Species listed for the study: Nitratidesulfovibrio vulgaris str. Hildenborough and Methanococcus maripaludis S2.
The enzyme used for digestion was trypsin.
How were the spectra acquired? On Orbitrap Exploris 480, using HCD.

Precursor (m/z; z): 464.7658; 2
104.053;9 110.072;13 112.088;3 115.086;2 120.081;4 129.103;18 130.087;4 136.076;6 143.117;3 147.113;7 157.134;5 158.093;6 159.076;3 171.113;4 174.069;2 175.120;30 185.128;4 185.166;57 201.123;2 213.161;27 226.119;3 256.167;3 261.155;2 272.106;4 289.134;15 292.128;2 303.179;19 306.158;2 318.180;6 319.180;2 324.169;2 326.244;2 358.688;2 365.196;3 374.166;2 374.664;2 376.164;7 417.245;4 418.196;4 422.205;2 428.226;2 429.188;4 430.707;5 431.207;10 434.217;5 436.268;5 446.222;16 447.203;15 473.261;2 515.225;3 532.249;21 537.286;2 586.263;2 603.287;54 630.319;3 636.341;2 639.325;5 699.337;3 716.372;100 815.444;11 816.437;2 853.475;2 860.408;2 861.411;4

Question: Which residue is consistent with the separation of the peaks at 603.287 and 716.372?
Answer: A difference of 113.085 is observed; it matches leucine or isoleucine (L/I), residue mass 113.084.

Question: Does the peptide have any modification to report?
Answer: No, none.

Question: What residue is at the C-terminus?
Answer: Arginine, written R.

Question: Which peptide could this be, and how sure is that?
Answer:
- LVIANDGAR	99%

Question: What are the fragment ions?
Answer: 112.088: R-NH3 immonium | 157.134: internal-IA-CO | 158.093: y1-NH3 | 175.120: y1 | 185.128: internal-IA | 185.166: a2 | 213.161: b2 | 303.179: y3 | 326.244: b3 | 358.688: y7^2 | 515.225: y5-NH3 | 532.249: y5 | 586.263: y6-NH3 | 603.287: y6 | 716.372: y7 | 815.444: y8

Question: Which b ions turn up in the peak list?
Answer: b2 and b3.